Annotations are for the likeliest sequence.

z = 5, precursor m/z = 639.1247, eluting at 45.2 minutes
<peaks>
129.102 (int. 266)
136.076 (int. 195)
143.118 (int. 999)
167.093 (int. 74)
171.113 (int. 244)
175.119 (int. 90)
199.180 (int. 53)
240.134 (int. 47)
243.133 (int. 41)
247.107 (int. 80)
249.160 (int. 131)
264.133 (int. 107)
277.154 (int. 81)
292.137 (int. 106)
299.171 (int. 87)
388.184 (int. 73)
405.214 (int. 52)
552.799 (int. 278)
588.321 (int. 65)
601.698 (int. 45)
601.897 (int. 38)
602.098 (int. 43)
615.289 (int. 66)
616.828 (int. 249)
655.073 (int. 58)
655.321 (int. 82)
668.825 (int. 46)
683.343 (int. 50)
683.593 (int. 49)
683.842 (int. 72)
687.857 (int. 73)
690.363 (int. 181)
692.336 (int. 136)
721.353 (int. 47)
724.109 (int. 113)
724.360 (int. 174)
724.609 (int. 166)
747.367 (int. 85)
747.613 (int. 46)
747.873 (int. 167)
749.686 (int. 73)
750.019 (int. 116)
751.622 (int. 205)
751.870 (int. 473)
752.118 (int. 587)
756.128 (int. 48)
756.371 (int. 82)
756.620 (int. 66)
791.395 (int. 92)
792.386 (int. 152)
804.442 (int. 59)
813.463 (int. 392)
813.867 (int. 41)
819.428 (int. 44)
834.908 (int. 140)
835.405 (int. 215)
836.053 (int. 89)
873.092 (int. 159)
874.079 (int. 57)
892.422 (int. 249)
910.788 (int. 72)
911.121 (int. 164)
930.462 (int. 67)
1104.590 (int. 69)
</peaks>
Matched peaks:
- a2, 143.118
- y7, 813.463
- y9^2+, 552.799
- y11^2+, 616.828
- y16^2+, 892.422
- b2, 171.113
- y22^3+, 835.405
- Imm-Y, 136.076
- y12^2+, 690.363
- y13^2+, 747.873
- y24^3+ isotope, 911.121
- y23^3+, 873.092
- y21^3+, 792.386
- y15^2+, 834.908
- y18^3+, 692.336
- int(YL-CO), 249.160
- y20^3+ isotope, 750.019
- y14^2+, 791.395
- y1, 175.119
- b3, 299.171
- int(YL), 277.154
- y20^3+, 749.686
- y24^3+, 910.788
- y9, 1104.590
- y10^2+, 588.321
- int(LQY), 405.214
- int(LE), 243.133
Interpretation: GLQYLLEKGDYKDSSDFGAPH(cam)PQVQSVR, likely, 75%
Measured neutral mass: 3190.587 Da

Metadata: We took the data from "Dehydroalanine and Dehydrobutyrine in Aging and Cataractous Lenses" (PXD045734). Derived from Homo sapiens. Enzyme: trypsin. Which instrument and fragmentation? Q Exactive and HCD.